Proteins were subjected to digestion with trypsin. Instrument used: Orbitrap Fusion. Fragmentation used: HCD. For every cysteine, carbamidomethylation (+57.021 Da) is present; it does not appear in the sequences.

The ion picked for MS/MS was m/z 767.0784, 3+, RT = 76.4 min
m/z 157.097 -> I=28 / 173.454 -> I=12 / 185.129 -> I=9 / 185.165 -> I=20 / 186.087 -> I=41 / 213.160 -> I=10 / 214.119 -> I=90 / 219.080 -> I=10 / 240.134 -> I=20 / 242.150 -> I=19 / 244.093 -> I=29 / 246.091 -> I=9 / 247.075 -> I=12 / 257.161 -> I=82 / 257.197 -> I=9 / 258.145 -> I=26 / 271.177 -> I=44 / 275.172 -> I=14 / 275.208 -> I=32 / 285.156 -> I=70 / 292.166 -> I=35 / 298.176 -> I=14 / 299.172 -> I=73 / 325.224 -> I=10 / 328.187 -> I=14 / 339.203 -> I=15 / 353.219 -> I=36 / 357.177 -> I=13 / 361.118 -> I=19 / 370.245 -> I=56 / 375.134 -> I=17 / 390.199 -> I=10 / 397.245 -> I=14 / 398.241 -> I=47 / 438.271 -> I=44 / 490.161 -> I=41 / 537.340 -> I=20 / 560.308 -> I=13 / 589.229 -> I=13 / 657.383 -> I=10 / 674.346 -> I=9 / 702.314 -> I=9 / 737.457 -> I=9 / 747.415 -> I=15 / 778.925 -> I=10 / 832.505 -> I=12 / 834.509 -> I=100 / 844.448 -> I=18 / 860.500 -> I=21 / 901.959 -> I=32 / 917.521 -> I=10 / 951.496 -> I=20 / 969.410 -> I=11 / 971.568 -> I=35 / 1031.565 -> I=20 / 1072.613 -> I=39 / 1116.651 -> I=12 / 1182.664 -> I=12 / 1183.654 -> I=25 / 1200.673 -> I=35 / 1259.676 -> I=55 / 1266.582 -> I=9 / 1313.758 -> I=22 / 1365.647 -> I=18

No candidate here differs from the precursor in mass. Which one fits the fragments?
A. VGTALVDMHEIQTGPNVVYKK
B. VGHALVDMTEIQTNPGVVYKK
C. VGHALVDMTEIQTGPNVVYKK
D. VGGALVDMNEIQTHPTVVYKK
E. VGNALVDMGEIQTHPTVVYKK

D

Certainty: near certain
Peak labels:
157.097	b2
185.129	internal AL
185.165	internal LV-CO
186.087	internal GGA
213.160	internal LV
214.119	b3
219.080	internal DM-CO
242.150	internal IQ
244.093	internal NE
246.091	internal MN
247.075	internal DM
257.161	a4
257.197	y2-H2O
275.208	y2
285.156	b4
292.166	internal YK
298.176	internal PTV
299.172	internal GGAL
328.187	internal LVD
357.177	internal NEI
361.118	internal DMN
370.245	a5
375.134	internal MNE
397.245	internal PTVV
398.241	b5
438.271	y3
490.161	internal DMNE
537.340	y4
560.308	internal PTVVY
657.383	y11^2
737.457	y6
778.925	y13^2
834.509	y7
844.448	y14^2
901.959	y15^2
951.496	y16^2
971.568	y8
1072.613	y9
1182.664	y10-H2O
1183.654	y10-NH3
1200.673	y10
1313.758	y11